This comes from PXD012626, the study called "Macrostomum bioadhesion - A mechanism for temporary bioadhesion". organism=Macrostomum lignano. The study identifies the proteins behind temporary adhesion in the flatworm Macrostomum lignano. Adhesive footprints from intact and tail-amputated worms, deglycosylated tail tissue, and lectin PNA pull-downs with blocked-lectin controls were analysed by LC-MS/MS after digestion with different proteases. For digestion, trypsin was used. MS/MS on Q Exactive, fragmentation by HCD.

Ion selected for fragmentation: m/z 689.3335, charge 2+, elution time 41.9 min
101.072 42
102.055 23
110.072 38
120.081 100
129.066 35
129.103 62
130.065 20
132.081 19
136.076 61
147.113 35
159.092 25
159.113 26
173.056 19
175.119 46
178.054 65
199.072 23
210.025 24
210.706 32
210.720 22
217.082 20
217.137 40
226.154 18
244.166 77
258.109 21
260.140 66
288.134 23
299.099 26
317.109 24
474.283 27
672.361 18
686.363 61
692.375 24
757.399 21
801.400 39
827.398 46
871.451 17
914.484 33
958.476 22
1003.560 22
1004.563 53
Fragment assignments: 147.113 (y_1 +K), 244.166 (y_2 +P), 672.361 (y_6), 801.400 (y_7 +E), 914.484 (y_8 +I), 173.056 (b_2 +DG), 317.109 (b_4 +SG), 129.103 (y_1-H2O), 226.154 (y_2-H2O), 299.099 (b_4-H2O), 102.055 (imm(E)), 120.081 (imm(F))
Call: DGSGFIEADELPK
Probability correct: 0.99
Also possible: none
Mods: none
Monoisotopic mass: 1376.6460 Da
Precursor mass error: +4.7 ppm
Intensity explained: 33%
Bonds covered: 7 of 12
Source protein: Uncharacterized protein (BOX15_Mlig032719g1, A0A267DR83)
Protein positions: 89-101
Organism: Macrostomum lignano
Order taken from the database: D1-G2, S3-G4, A8-L11